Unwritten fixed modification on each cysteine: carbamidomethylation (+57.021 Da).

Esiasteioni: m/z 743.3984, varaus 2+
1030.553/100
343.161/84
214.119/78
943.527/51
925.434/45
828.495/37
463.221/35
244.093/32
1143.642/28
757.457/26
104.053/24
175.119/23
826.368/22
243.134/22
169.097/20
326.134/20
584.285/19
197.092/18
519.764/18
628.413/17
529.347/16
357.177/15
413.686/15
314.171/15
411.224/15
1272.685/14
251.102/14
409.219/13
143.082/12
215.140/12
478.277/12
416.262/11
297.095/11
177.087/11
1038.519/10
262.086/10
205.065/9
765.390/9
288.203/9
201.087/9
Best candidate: VNELSDAEVLQIR, probability 99%
PTMs: none
Molecular formula: C63H108N18O23
Calculated monoisotopic mass: 1484.7835 Da
Matched intensity: 65%
Bond coverage: 11 of 12
Protein match: Small ribosomal subunit protein uS13 (rpsM, A1B050)
Position in protein: 45-57
Precursor neutral mass: 1484.782 Da
Order not fixed by the main ion series: V1-N2
Peaks accounted for: 175.12 (y1), 288.20 (y2), 416.26 (y3), 529.35 (y4), 628.41 (y5), 757.46 (y6), 828.50 (y7), 943.53 (y8), 1030.55 (y9), 1143.64 (y10), 1272.69 (y11), 214.12 (b2), 343.16 (b3), 197.09 (b2-17), 326.13 (b3-17), 201.09 (AE internal), 215.14 (EL-28 internal), 243.13 (EL internal), 244.09 (NE internal), 357.18 (NEL internal)

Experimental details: The specimen is from Paracoccus denitrificans PD1222. Recorded for this sample: strain: PD1222; material: cells; time: mid-exponential phase; extract: SDS lysate, tryptic peptides (SP3). The protease here was trypsin. Instrument | Q Exactive.